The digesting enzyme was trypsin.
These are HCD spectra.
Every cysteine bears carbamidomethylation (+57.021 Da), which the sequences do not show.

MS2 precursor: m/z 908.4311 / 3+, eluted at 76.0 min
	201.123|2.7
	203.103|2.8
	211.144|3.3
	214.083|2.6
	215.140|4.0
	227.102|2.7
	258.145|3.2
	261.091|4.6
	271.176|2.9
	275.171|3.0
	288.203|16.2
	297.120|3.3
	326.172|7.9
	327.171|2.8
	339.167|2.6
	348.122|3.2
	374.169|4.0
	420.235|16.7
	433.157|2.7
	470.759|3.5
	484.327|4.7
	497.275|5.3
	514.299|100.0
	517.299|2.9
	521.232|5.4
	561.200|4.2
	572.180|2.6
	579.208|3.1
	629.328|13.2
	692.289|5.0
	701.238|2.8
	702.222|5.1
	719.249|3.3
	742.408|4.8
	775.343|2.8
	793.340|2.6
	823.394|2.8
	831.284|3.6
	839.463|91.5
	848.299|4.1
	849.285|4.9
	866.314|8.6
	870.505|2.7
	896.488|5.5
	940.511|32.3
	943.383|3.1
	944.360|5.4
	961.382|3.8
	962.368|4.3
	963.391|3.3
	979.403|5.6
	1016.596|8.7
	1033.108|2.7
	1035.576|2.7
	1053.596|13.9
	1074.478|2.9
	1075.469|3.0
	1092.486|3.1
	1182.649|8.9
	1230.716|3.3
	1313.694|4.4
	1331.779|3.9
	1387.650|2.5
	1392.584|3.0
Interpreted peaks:
y2+ 288.20
y4+ 514.30
y5+ 629.33
y6+ 742.41
y7+ 839.46
y7++ 420.24
y8+ 940.51
y8++ 470.76
y9+ 1053.60
y10+ 1182.65
b2+ 203.10
b4+ 433.16
b7+ 719.25
b8+ 866.31
b9+ 979.40
b10+ 1092.49
y2-NH3+ 271.18
y4-NH3+ 497.28
y9-H2O+ 1035.58
b7-H2O+ 701.24
b7-NH3+ 702.22
b8-H2O+ 848.30
b8-NH3+ 849.29
b9-H2O+ 961.38
b9-NH3+ 962.37
b10-H2O+ 1074.48
b10-NH3+ 1075.47
b14-H2O+ 1392.58
internal LS 201.12
internal PI 211.14
internal LT 215.14
internal PE 227.10
internal LSG 258.15
internal ME 261.09
internal PID 326.17
internal SME 348.12
Potential peptides:
* TTDDDGNFLLSGSSMELTPIDPELR: confident
Mods: none
Chemical formula: C115H183N29O45S
Monoisotopic mass: 2722.2644 Da
Bond coverage: 14 of 24
Precursor neutral mass: 2722.271 Da
Order not fixed by the main ion series: D5-N7, S11-M15, P22-E23, L24-R25